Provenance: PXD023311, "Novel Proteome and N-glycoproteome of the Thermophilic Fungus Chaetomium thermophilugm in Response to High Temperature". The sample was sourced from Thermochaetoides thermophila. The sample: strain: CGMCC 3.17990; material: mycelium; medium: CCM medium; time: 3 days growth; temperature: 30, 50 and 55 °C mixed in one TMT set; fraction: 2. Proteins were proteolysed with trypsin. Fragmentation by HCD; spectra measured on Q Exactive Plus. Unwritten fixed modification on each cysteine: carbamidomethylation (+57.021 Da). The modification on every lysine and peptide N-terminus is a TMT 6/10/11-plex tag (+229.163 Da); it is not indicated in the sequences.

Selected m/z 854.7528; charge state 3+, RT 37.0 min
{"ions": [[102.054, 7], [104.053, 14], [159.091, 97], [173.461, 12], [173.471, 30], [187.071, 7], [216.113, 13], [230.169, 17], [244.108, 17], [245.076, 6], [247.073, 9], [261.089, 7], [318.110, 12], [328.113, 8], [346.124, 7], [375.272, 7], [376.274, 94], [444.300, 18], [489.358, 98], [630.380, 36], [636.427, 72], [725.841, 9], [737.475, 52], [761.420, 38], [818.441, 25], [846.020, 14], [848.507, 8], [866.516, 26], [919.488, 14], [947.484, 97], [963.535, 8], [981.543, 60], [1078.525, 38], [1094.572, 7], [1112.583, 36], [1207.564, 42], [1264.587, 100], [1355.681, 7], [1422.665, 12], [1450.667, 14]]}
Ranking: {"TLWMGEMEGWMDETFIK": "99%"}
Share of listed intensity explained: 94%
Bond coverage: 15 of 16
Source protein: RRM domain-containing protein (CTHT_0055850, G0SC42)
Protein positions: 42-58
Observed mass: 2561.237 Da
Marked peaks:
m/z 376.27: y1
m/z 489.36: y2
m/z 636.43: y3
m/z 737.48: y4
m/z 866.52: y5
m/z 981.54: y6
m/z 1112.58: y7
m/z 1355.68: y9
m/z 444.30: b2
m/z 630.38: b3
m/z 761.42: b4
m/z 818.44: b5
m/z 947.48: b6
m/z 1078.53: b7
m/z 1207.56: b8
m/z 1264.59: b9
m/z 1450.67: b10
m/z 848.51: y5-H2O
m/z 963.54: y6-H2O
m/z 1094.57: y7-H2O
m/z 919.49: a6
m/z 1422.67: a10
m/z 187.07: internal GE
m/z 216.11: internal GW-CO
m/z 244.11: internal GW
m/z 245.08: internal DE
m/z 247.07: internal MD
m/z 261.09: internal EM
m/z 318.11: internal MGE
m/z 328.11: internal DET-H2O
m/z 346.12: internal DET
m/z 102.05: Imm-E
m/z 104.05: Imm-M
m/z 159.09: Imm-W
m/z 230.17: whole tag